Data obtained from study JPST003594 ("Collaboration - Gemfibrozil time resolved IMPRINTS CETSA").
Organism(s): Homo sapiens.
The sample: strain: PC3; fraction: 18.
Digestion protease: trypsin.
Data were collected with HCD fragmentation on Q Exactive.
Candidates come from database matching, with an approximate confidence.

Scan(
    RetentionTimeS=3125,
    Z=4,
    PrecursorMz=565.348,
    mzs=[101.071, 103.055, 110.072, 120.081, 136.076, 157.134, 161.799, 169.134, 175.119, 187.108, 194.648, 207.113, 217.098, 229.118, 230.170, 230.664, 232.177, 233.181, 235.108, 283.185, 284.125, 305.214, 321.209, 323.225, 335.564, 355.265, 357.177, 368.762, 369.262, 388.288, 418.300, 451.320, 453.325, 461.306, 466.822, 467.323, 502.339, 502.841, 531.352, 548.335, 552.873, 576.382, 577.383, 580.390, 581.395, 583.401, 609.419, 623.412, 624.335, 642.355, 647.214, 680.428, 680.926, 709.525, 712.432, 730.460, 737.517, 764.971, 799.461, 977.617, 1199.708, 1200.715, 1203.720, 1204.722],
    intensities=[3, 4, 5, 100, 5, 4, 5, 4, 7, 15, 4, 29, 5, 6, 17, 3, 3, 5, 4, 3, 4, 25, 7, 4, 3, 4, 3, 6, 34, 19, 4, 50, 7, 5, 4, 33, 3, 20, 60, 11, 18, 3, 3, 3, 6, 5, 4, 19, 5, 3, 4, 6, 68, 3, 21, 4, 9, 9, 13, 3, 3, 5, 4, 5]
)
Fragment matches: 120.08 = imm F, 187.11 = int. VS, 207.11 = int. SF-CO, 217.10 = int. SF-H2O, 229.12 = int. LD, 235.11 = int. SF, 283.19 = y2++, 305.21 = whole tag, 357.18 = int. GALD, 369.26 = b1++, 451.32 = y1, 467.32 = b3++, 502.84 = b4++, 531.35 = b5++, 548.34 = y2-NH3, 623.41 = b7++, 680.93 = b8++, 709.53 = a1, 712.43 = y3, 730.46 = b9++, 737.52 = b1, 764.97 = b10-H2O++, 799.46 = y4
Proposed peptides:
- [+304.2071]-K[+304.2071]PVAGALDVSFNK[+304.2071]: 99%
Elemental formula: C85[13C]21H175N19[15N]6O27
Calculated mass: 2257.3616 Da
Intensity explained: 71%
Bonds covered: 10 of 12
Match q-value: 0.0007
Protein match: COP9 signalosome complex subunit 8 (COPS8, Q99627)
Position in protein: 166-178
Measured neutral mass: 2257.363 Da
Order not shown by the fragments: P2-V3, A6-L7